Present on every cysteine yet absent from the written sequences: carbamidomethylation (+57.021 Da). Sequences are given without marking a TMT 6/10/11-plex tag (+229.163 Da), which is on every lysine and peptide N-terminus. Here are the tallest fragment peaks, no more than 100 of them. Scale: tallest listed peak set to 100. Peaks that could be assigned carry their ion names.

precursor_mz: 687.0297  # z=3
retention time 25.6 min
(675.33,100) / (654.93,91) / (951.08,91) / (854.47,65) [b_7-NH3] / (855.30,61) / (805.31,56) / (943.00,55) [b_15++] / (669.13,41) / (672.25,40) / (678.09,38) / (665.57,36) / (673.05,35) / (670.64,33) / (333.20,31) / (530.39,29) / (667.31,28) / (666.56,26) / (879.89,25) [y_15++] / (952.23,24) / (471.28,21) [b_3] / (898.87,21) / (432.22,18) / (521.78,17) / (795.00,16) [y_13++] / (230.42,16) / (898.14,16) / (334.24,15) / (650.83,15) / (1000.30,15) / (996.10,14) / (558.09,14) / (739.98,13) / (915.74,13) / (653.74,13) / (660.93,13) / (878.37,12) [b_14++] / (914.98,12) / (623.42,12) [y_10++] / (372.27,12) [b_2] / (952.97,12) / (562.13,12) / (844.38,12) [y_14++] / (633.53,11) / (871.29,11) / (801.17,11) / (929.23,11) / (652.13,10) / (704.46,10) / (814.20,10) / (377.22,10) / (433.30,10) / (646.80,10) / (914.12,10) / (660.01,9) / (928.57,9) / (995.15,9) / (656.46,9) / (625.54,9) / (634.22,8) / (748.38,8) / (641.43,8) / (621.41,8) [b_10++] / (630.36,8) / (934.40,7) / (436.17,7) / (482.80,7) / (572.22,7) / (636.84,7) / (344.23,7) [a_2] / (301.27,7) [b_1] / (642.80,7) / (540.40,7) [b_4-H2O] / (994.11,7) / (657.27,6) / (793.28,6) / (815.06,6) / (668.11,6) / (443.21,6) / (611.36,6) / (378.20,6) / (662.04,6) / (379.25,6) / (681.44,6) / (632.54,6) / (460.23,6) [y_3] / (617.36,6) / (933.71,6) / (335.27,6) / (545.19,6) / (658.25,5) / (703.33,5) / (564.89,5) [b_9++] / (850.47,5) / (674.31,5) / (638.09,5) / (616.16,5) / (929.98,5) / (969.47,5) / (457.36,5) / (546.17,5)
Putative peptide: AAVSQQGEQLQTERER
Match confidence: near certain
Molecular formula: C81[13C]4H144N27[15N]O31; Theoretical neutral mass: 2058.0657 Da; Backbone bonds with an ion: 9 of 15; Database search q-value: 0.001; From protein: FYVE and coiled-coil domain-containing protein 1 (FYCO1, Q9BQS8); Protein's organism: Homo sapiens; Neutral mass: 2058.067 Da

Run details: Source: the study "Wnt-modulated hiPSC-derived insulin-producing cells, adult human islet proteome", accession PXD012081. The sample was sourced from Homo sapiens. Sample conditions: run type: fraction series; material: hiPSC-derived pancreatic endocrine cells and adult pancreatic islets (mixed in TMT pool); extract: basic pH reversed-phase peptide fraction. Digestion protease: trypsin. The instrument in this experiment was Orbitrap Fusion; ions were fragmented by CID. MS2 resolution: low (0.5 m/z tolerance).